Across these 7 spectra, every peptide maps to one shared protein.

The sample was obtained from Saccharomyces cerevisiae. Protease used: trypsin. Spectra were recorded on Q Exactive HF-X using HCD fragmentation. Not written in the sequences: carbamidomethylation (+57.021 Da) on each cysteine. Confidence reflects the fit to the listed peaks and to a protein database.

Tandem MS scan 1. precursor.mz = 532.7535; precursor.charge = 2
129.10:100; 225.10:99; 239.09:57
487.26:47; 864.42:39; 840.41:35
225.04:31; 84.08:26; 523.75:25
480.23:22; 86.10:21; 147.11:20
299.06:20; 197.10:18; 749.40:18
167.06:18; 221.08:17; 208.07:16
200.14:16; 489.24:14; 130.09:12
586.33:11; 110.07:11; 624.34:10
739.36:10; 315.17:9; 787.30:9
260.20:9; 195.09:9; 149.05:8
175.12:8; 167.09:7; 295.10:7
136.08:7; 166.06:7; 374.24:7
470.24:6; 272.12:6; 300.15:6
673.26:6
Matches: {"SHTDYSNLK": "99%"}
Fragment assignments:
- y1+, 147.11
- y2+, 260.20
- y3+, 374.24
- y5+, 624.34
- y6+, 739.36
- y7+, 840.41
- y8++, 489.24
- b2+, 225.10
- y1-H2O+, 129.10
- y1-NH3+, 130.09
- y8-H2O++, 480.23
- b6-H2O+, 673.26
- b7-H2O+, 787.30
- a2+, 197.10
- p-H2O++, 523.75
- int(SNL), 315.17
- immonium K-NH3, 84.08
- immonium L/I, 86.10
- immonium H, 110.07
- immonium Y, 136.08

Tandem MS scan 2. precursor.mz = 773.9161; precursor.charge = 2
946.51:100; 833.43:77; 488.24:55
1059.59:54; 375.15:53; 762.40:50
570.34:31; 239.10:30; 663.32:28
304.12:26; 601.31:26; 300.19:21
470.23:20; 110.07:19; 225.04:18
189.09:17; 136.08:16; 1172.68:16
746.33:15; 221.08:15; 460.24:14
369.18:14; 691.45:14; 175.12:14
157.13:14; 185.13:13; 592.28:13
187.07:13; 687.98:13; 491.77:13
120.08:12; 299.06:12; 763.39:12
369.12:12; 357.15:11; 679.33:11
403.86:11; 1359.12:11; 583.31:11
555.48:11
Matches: {"STDALILAVAECKR": "99%"}
Fragment assignments:
- y1+, 175.12
- y4+, 592.28
- y5+, 663.32
- y6+, 762.40
- y7+, 833.43
- y8+, 946.51
- y9+, 1059.59
- y10+, 1172.68
- b2+, 189.09
- b3+, 304.12
- b4+, 375.15
- b5+, 488.24
- b6+, 601.31
- b5-H2O+, 470.23
- b6-H2O+, 583.31
- a5+, 460.24
- int(AL-CO), 157.13
- int(AL), 185.13
- int(DA), 187.07

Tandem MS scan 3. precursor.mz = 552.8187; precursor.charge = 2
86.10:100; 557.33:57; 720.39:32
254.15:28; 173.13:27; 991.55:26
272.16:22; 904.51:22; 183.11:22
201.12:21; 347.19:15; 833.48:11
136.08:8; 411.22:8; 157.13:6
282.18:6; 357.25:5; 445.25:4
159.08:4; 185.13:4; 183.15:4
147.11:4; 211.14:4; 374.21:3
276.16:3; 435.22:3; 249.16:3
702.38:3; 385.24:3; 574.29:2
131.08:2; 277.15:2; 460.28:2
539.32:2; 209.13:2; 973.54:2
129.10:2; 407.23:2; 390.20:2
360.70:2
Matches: {"ISALYPIAEK": "99%"}
Fragment assignments:
- y1+, 147.11
- y2+, 276.16
- y3+, 347.19
- y4+, 460.28
- y5+, 557.33
- y6+, 720.39
- y6++, 360.70
- y7+, 833.48
- y8+, 904.51
- y9+, 991.55
- b2+, 201.12
- b3+, 272.16
- b4+, 385.24
- y1-H2O+, 129.10
- y5-H2O+, 539.32
- y6-H2O+, 702.38
- y9-H2O+, 973.54
- b2-H2O+, 183.11
- b3-H2O+, 254.15
- a2+, 173.13
- a4+, 357.25
- int(SA-CO), 131.08
- int(AL-CO), 157.13
- int(SA), 159.08
- int(PI-CO), 183.15
- int(AL), 185.13
- int(PI), 211.14
- int(LY-CO), 249.16
- int(LY), 277.15
- int(PIA), 282.18
- int(LYP), 374.21
- int(PIAE), 411.22
- int(SALY), 435.22
- int(ALYP), 445.25
- immonium L/I, 86.10
- immonium Y, 136.08

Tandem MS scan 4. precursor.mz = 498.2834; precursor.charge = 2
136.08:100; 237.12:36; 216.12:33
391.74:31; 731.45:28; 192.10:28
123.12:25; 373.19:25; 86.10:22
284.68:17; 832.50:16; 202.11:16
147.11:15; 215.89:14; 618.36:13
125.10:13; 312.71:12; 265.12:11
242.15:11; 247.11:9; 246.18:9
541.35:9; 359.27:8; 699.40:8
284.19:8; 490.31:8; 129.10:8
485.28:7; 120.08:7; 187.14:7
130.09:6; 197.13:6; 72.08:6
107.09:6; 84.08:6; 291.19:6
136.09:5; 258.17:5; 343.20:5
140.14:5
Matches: {"YTLQMIVK": "99%"}
Fragment assignments:
- y1+, 147.11
- y2+, 246.18
- y3+, 359.27
- y4+, 490.31
- y5+, 618.36
- y6+, 731.45
- y7+, 832.50
- b2+, 265.12
- y1-H2O+, 129.10
- y1-NH3+, 130.09
- b2-H2O+, 247.11
- a2+, 237.12
- int(LQ), 242.15
- int(TLQ), 343.20
- int(LQM), 373.19
- immonium V, 72.08
- immonium K-NH3, 84.08
- immonium L/I, 86.10
- immonium Y, 136.08

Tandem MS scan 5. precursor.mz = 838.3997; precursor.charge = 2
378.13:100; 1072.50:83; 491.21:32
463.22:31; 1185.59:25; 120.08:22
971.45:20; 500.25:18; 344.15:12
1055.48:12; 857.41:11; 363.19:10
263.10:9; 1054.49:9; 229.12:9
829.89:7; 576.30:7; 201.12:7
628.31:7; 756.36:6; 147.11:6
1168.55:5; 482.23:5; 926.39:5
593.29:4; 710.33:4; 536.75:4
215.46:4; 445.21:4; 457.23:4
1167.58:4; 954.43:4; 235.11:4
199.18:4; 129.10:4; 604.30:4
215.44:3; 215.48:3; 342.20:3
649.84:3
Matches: {"FDDLITNTQQHSEK": "99%"}
Fragment assignments:
- y1+, 147.11
- y3+, 363.19
- y4+, 500.25
- y5+, 628.31
- y6+, 756.36
- y7+, 857.41
- y8+, 971.45
- y9+, 1072.50
- y9++, 536.75
- y10+, 1185.59
- y10++, 593.29
- y11++, 649.84
- b2+, 263.10
- b3+, 378.13
- b4+, 491.21
- b5+, 604.30
- y1-H2O+, 129.10
- y4-H2O+, 482.23
- y8-NH3+, 954.43
- y9-H2O+, 1054.49
- y9-NH3+, 1055.48
- y10-H2O+, 1167.58
- y10-NH3+, 1168.55
- a2+, 235.11
- a4+, 463.22
- a5+, 576.30
- p-NH3++, 829.89
- int(DL-CO), 201.12
- int(DL), 229.12
- int(DLI), 342.20
- int(DDL), 344.15
- int(DDLI), 457.23
- immonium F, 120.08

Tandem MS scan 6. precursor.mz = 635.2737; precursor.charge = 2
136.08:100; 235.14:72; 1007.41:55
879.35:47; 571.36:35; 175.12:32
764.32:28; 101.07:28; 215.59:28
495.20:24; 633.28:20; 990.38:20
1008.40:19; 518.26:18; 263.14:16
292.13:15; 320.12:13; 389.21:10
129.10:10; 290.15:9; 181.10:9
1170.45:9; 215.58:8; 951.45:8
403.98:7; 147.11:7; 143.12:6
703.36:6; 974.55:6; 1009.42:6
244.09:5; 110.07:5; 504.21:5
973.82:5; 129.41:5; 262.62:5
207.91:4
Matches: {"VYQDMDEVDR": "99%"}
Fragment assignments:
- y1+, 175.12
- y2+, 290.15
- y3+, 389.21
- y4+, 518.26
- y5+, 633.28
- y6+, 764.32
- y7+, 879.35
- y8+, 1007.41
- y8++, 504.21
- b2+, 263.14
- y8-NH3+, 990.38
- y8-H2O++, 495.20
- a2+, 235.14
- int(QD), 244.09
- int(YQ), 292.13
- immonium Q, 101.07
- immonium Y, 136.08

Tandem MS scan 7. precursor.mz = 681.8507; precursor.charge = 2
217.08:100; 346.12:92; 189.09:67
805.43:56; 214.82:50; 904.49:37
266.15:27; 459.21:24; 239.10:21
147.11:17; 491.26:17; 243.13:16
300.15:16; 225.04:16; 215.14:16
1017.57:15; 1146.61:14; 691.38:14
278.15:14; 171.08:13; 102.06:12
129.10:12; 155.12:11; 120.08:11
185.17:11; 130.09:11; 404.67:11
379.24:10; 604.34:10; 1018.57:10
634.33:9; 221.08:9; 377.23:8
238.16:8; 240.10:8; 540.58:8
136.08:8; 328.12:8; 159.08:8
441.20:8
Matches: {"SEELVNSINVMK": "99%"}
Fragment assignments:
- y1+, 147.11
- y2+, 278.15
- y3+, 377.23
- y4+, 491.26
- y5+, 604.34
- y6+, 691.38
- y7+, 805.43
- y8+, 904.49
- y9+, 1017.57
- y10+, 1146.61
- b2+, 217.08
- b3+, 346.12
- b4+, 459.21
- y1-H2O+, 129.10
- y1-NH3+, 130.09
- b3-H2O+, 328.12
- b4-H2O+, 441.20
- a2+, 189.09
- int(EL-CO), 215.14
- int(EL), 243.13
- immonium E, 102.06

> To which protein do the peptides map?
Sporulation-specific protein 22 (SPO22, P40511).

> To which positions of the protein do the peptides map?
ISALYPIAEK (46-55), FDDLITNTQQHSEK (147-160), SHTDYSNLK (274-282), VYQDMDEVDR (510-519), STDALILAVAECKR (556-569), YTLQMIVK (608-615), SEELVNSINVMK (755-766).

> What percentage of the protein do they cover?
They account for 77 of the protein's 975 residues (8%).